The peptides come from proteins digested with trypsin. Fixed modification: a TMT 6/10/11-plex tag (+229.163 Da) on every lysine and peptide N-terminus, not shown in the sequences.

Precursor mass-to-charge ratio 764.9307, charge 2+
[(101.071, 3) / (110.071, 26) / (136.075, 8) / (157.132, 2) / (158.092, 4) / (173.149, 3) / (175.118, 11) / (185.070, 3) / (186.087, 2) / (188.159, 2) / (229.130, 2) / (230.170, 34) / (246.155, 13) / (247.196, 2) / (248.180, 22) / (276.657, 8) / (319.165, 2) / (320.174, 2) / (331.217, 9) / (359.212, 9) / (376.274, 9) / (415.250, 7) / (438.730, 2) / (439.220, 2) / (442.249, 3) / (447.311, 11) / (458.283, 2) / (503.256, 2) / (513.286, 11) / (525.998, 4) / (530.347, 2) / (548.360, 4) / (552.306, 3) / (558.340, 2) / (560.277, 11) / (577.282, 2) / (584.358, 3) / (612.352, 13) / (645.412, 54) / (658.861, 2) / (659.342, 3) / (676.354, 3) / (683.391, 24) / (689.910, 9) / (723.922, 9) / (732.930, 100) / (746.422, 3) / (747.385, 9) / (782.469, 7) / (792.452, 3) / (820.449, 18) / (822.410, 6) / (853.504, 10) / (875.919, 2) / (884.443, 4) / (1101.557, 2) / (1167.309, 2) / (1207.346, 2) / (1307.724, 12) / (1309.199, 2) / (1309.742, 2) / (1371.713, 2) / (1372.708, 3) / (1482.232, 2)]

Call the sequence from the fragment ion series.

Precursor neutral mass is 1527.847 Da (m/z 764.9307, charge state 2+).

y ions: C-terminus first, starting mass water plus a proton (19.018):
y1 376.274: +357.256 = K(+229.16)
y2 447.311: +71.037 = A
y3 548.360: +101.049 = T
y4 645.412: +97.052 = P
y5 782.469: +137.057 = H
y6 853.504: +71.035 = A
Taking the last y ion from MH+ leaves 675.35 = a gap (residues unknown)

b series | from N-terminus | start H+ (1.007):
b1 359.212: +358.205 = E with the terminal +229.16
b3 577.282: +218.070 = a gap that fits A + M(+15.99), or M + S (order open)
b4 676.354: +99.072 = V
b5 747.385: +71.031 = A
b6 884.443: +137.058 = H

Result: E[gap 218.070]VAHPTAK, incomplete where a mass is shown.

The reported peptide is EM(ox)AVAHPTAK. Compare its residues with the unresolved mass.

218.070: M(ox)A, 218.073 by calculation
Calculated mass 1527.848 Da; observed 1527.847 Da.

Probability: 99%
Annotation: 110.071 Imm-H, 230.170 intact tag, 331.217 a1, 359.212 b1, 376.274 y1, 442.249 b2-CH4SO, 447.311 y2, 513.286 b3-CH4SO, 530.347 y3-H2O, 548.360 y3, 577.282 b3, 612.352 b4-CH4SO, 645.412 y4, 676.354 b4, 683.391 b5-CH4SO, 732.930 precursor-CH4SO^2, 747.385 b5, 782.469 y5, 820.449 b6-CH4SO, 853.504 y6, 884.443 b6